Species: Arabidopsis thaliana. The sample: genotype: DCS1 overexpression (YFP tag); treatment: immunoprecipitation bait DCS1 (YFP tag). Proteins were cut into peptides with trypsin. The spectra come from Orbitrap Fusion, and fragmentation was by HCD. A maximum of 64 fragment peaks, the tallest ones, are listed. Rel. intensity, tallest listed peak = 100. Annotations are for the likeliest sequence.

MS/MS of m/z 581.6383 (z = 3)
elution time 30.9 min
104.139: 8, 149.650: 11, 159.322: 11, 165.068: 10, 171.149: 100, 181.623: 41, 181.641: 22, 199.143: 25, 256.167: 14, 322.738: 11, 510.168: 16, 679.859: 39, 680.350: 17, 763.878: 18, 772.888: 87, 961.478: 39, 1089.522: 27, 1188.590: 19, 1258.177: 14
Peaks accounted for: {"y9": 961.478, "y10": 1089.522, "y11": 1188.590, "y13 2+": 679.859, "y15 2+": 772.888, "b2": 199.143, "b3": 256.167, "y15-H2O 2+": 763.878, "a2": 171.149}
Shortlist:
#1 VVGEGLVQNTGNKDQGK 0.90
Precursor error: -1.6 ppm | Share of listed intensity explained: 70% | Bond coverage: 6 of 16 | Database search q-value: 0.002 | Protein: NADH dehydrogenase [ubiquinone] 1 alpha subcomplex subunit 6 (At3g12260, Q9LHI0) | Taxon: Arabidopsis thaliana | Peptide ends: one end was not made by the enzyme